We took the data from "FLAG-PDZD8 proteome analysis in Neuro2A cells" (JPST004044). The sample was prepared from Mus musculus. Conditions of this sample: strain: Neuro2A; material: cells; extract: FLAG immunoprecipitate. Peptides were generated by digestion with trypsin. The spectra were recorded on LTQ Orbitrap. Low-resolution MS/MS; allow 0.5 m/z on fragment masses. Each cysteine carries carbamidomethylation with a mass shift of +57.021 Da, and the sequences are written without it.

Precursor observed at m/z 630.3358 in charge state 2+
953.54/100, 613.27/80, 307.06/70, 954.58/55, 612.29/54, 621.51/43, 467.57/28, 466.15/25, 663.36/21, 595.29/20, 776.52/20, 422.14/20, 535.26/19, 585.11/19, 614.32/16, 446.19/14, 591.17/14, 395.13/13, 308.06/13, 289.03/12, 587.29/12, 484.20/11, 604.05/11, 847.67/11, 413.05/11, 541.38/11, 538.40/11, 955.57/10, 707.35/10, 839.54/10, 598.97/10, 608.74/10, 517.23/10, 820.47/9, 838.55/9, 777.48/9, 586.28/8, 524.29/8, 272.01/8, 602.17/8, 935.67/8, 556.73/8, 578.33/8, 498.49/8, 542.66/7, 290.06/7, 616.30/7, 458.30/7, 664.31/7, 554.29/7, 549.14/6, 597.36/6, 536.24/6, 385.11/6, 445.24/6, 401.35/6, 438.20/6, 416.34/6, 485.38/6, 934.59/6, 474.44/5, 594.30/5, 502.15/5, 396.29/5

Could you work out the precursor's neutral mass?
1258.657 Da. Working: subtract the proton mass 1.00728 from the m/z, then multiply by 2.

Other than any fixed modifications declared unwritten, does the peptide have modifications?
Yes, it has cyclisation to pyroglutamate on the N-terminus.

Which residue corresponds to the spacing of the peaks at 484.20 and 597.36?
Difference 113.16, in line with leucine or isoleucine (L/I) (residue mass 113.08).

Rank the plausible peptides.
[-17.0265]-QTLSALKLDCK (confidence 99%)

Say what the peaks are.
mz,ion
307.06,y2
385.11,a4
395.13,b4-H2O
413.05,b4
422.14,y3
466.15,b5-H2O
484.20,b5
517.23,y4-H2O
524.29,y9^2+
535.26,y4
536.24,y4 13C
597.36,b6
621.51,prec-H2O^2+
663.36,y5
664.31,y5 13C
707.35,b7-H2O
776.52,y6
777.48,y6 13C
820.47,b8-H2O
838.55,b8
934.59,y8
935.67,b9-H2O
953.54,b9
954.58,b9 13C

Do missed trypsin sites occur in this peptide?
It contains 1, located after K7.

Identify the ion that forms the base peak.
That peak, m/z 953.54, is b9: the first 9 residues (QTLSALKLD), charge 1+.

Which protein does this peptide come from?
N-acylneuraminate cytidylyltransferase (Cmas, Q99KK2), residues 330 to 340.